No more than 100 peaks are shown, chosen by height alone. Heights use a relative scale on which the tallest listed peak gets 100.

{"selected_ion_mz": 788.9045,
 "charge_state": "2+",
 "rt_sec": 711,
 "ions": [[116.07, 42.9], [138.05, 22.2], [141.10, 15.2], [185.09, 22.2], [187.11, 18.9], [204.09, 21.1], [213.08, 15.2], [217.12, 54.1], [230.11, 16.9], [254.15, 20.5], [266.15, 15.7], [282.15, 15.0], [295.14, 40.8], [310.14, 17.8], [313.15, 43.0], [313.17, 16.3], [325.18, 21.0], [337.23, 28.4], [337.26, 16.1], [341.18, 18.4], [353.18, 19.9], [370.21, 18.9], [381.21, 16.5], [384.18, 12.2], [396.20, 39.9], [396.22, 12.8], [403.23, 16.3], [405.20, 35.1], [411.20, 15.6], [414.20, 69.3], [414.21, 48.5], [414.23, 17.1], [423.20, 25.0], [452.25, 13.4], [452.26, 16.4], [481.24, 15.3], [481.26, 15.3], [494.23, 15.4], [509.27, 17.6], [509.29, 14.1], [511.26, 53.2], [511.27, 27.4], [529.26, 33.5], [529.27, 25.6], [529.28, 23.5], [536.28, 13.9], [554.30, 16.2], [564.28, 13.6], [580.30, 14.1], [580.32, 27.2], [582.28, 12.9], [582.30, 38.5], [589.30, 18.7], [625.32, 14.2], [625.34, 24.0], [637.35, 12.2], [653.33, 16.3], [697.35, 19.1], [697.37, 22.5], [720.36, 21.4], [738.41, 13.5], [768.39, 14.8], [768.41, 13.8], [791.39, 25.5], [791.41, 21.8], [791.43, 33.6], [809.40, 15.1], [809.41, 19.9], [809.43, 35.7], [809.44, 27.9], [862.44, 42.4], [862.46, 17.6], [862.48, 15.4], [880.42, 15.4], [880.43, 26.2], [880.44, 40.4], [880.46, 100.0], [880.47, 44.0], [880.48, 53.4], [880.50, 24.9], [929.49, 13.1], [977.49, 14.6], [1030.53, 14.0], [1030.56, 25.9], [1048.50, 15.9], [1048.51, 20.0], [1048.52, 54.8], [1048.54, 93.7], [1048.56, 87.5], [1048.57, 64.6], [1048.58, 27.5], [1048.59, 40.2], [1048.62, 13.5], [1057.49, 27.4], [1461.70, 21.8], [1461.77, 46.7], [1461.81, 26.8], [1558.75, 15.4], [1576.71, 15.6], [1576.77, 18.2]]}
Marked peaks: 116.07 [y1] | 217.12 [y2] | 529.26 [y5] | 697.35 [y7] | 768.39 [y8] | 353.18 [b4] | 452.25 [b5] | 509.27 [b6] | 580.32 [b7] | 809.41 [b10] | 880.46 [b11] | 977.49 [b12] | 1048.54 [b13] | 414.20 [y4-H2O] | 511.26 [y5-H2O] | 582.28 [y6-H2O] | 720.36 [b9-H2O] | 791.41 [b10-H2O] | 862.44 [b11-H2O] | 1030.53 [b13-H2O] | 230.11 [int(AGT)] | 254.15 [int(PVG)] | 266.15 [int(PAP)] | 295.14 [int(PSQ-H2O)] | 313.15 [int(PSQ)] | 341.18 [int(SPVG)] | 481.24 [int(PAPSQ)]
Best hit: APSPVGAGTAAPAPSQTP
Chance of being right: 0.99
Formula: C68H109N19O24
Precursor error: +3.3 ppm
Backbone bonds with an ion: 10 of 17
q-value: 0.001
Source protein: Programmed cell death 6-interacting protein (PDCD6IP, Q8WUM4)
Protein positions: 773-790
Taxon: Homo sapiens
Measured neutral mass: 1575.794 Da
Residues whose order the peaks leave open: A1-P4, G8-A10, P14-Q16

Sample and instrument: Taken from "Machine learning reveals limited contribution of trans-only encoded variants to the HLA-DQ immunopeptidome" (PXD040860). Sample: Homo sapiens. The sample: run type: fraction series; strain: IHW09090; material: HLA-homozygous B lymphoblastoid cells; medium: RPMI with 15% fetal bovine serum and sodium pyruvate; extract: HLA-DQ-bound peptides (SPVL3 antibody affinity eluate); fraction: RP-HPLC fraction 17. Enzyme field: none; sample not digested. Data were collected on TripleTOF 5600.